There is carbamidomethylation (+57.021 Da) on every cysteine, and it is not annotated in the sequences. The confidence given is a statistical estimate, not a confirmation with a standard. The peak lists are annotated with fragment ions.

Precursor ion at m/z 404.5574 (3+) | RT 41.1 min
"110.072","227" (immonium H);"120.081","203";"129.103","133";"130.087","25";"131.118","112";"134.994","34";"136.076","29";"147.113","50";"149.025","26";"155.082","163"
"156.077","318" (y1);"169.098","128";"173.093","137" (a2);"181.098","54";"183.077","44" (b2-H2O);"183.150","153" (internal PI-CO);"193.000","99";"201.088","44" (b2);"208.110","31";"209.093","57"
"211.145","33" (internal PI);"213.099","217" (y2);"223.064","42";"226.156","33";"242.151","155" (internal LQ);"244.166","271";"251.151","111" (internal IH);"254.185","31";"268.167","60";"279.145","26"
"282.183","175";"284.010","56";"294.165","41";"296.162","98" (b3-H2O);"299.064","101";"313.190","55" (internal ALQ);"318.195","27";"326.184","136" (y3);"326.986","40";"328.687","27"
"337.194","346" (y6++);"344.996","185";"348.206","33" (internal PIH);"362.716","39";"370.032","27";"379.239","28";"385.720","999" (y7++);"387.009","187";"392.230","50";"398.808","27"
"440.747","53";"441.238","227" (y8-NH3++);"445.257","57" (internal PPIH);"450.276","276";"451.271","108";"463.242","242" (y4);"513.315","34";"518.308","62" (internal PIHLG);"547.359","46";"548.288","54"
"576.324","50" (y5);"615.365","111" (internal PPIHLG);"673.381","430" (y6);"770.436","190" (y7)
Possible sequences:
* EALQPPIHLGH (0.99)
Formula: C55H86N16O15
Share of listed intensity explained: 58%
From protein: Ameloblastin (AMBN, Q9NP70)
Protein positions: 142-152
Protein's organism: Homo sapiens
Residues whose order the peaks leave open: E1-A2, L3-Q4

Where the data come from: The sample was taken from Homo sapiens. Fragmentation method: HCD.